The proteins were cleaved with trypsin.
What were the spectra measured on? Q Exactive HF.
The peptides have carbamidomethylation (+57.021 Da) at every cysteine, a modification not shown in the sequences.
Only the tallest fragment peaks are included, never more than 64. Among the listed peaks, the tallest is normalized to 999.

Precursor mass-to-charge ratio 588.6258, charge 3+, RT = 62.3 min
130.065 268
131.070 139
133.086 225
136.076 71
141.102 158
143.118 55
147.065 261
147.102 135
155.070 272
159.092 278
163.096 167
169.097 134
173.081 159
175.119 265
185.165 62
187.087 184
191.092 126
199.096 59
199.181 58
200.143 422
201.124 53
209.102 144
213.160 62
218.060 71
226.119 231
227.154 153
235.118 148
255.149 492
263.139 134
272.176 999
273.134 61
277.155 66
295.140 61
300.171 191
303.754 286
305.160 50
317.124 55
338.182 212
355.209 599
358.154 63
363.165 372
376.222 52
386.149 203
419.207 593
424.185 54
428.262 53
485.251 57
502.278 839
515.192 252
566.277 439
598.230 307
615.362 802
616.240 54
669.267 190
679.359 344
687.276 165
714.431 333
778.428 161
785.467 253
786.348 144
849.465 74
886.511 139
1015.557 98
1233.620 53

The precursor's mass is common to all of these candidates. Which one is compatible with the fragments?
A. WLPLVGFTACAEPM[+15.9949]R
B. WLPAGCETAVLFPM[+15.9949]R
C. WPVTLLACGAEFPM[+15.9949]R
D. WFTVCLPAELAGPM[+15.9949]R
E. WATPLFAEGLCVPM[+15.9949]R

B
b and y ions with a match: 3 for A, 7 for B, 3 for C, 2 for D and 2 for E.

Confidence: high, 99%
Fragment matches:
- a2, 272.176
- y4-CH4SO, 502.278
- y5-CH4SO, 615.362
- y3-CH4SO, 355.209
- y3, 419.207
- y4, 566.277
- y5, 679.359
- y6-CH4SO, 714.431
- immonium W, 159.092
- y1, 175.119
- y7-CH4SO, 785.467
- int. PAGCE, 515.192
- int. PAG, 226.119
- int. PAGC, 386.149
- b2, 300.171
- y6, 778.428
- y8-CH4SO, 886.511
- y9-CH4SO, 1015.557
- y7, 849.465
- int. PAGCET, 616.240